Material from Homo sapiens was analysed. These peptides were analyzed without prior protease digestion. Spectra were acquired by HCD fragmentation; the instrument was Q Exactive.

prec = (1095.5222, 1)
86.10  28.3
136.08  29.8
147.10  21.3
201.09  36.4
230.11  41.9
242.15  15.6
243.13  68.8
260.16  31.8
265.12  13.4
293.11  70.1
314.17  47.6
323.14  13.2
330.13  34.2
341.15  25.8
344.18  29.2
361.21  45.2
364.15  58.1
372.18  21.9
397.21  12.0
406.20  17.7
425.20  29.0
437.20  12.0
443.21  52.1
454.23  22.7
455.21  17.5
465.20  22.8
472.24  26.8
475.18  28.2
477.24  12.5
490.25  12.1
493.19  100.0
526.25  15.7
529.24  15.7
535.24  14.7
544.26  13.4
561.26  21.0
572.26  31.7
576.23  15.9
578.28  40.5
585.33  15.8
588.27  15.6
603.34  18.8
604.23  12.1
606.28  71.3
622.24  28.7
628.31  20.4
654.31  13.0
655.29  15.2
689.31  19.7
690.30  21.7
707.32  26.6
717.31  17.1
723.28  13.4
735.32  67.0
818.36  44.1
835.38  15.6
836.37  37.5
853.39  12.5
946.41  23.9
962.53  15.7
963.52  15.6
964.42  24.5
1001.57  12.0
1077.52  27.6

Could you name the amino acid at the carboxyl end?
L/I, that is, leucine or isoleucine.

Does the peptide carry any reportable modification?
None.

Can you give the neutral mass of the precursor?
Neutral mass: 1094.515 Da; formula: (m/z − 1.00728) × 1.

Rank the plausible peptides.
YEAELETQL, almost certain, 99%

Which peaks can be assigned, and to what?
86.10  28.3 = immonium L/I
136.08  29.8 = immonium Y
147.10  21.3 = unassigned
201.09  36.4 = int EA
230.11  41.9 = int TQ
242.15  15.6 = y2-H2O
243.13  68.8 = int EL
260.16  31.8 = y2
265.12  13.4 = a2
293.11  70.1 = b2
314.17  47.6 = int AEL
323.14  13.2 = unassigned
330.13  34.2 = int EAE
341.15  25.8 = unassigned
344.18  29.2 = int LET
361.21  45.2 = y3
364.15  58.1 = b3
372.18  21.9 = int ELE
397.21  12.0 = unassigned
406.20  17.7 = unassigned
425.20  29.0 = unassigned
437.20  12.0 = unassigned
443.21  52.1 = int EAEL
454.23  22.7 = unassigned
455.21  17.5 = unassigned
465.20  22.8 = a4
472.24  26.8 = y4-H2O
475.18  28.2 = b4-H2O
477.24  12.5 = unassigned
490.25  12.1 = y4
493.19  100.0 = b4
526.25  15.7 = unassigned
529.24  15.7 = unassigned
535.24  14.7 = unassigned
544.26  13.4 = unassigned
561.26  21.0 = unassigned
572.26  31.7 = unassigned
576.23  15.9 = unassigned
578.28  40.5 = a5
585.33  15.8 = y5-H2O
588.27  15.6 = b5-H2O
603.34  18.8 = y5
604.23  12.1 = unassigned
606.28  71.3 = b5
622.24  28.7 = unassigned
628.31  20.4 = unassigned
654.31  13.0 = unassigned
655.29  15.2 = unassigned
689.31  19.7 = unassigned
690.30  21.7 = unassigned
707.32  26.6 = a6
717.31  17.1 = b6-H2O
723.28  13.4 = unassigned
735.32  67.0 = b6
818.36  44.1 = b7-H2O
835.38  15.6 = unassigned
836.37  37.5 = b7
853.39  12.5 = unassigned
946.41  23.9 = unassigned
962.53  15.7 = unassigned
963.52  15.6 = unassigned
964.42  24.5 = unassigned
1001.57  12.0 = unassigned
1077.52  27.6 = precursor-H2O

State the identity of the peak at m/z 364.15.
Assignment for m/z 364.15: b3, i.e. the first 3 residues (YEA), charge 1+.

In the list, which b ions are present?
b2, b3, b4, b5, b6 and b7.